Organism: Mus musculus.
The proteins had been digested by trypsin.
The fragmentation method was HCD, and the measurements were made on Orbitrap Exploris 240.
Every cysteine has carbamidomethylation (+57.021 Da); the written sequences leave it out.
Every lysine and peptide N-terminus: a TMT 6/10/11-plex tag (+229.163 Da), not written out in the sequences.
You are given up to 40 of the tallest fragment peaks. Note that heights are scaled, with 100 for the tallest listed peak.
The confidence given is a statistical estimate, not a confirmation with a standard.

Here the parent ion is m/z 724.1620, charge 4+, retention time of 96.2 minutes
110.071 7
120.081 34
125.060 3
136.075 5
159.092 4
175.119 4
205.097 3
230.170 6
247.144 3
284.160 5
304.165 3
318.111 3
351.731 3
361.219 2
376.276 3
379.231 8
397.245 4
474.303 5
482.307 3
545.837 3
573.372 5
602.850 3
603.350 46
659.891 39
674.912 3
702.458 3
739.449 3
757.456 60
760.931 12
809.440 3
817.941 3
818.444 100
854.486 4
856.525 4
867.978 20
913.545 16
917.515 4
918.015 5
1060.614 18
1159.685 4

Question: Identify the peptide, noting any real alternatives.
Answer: KDLFQDLMADVVFGVPSVIVSR
Certainty: confident, 99%

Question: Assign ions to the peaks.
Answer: 818.444 -> b10++, 757.456 -> y7+, 603.350 -> b6++, 659.891 -> b7++, 120.081 -> immonium F, 867.978 -> b11++, 1060.614 -> y10+, 913.545 -> y9+, 760.931 -> b9++, 379.231 -> y7++, 230.170 -> tag ion, 284.160 -> internal VPS, 573.372 -> y5+, 918.015 -> b12++ 13C, 474.303 -> y4+, 397.245 -> internal PSVI, 856.525 -> y8+, 1159.685 -> y11+, 917.515 -> b12++, 175.119 -> y1+, 545.837 -> b5++, 205.097 -> internal FG, 351.731 -> b2++, 318.111 -> internal MAD, 809.440 -> b10-H2O++, 247.144 -> internal VF, 702.458 -> b2+, 304.165 -> internal VFG, 739.449 -> y7-H2O+, 361.219 -> y3+

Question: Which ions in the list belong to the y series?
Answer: y1, y3, y4, y5, y7, y8, y9, y10 and y11.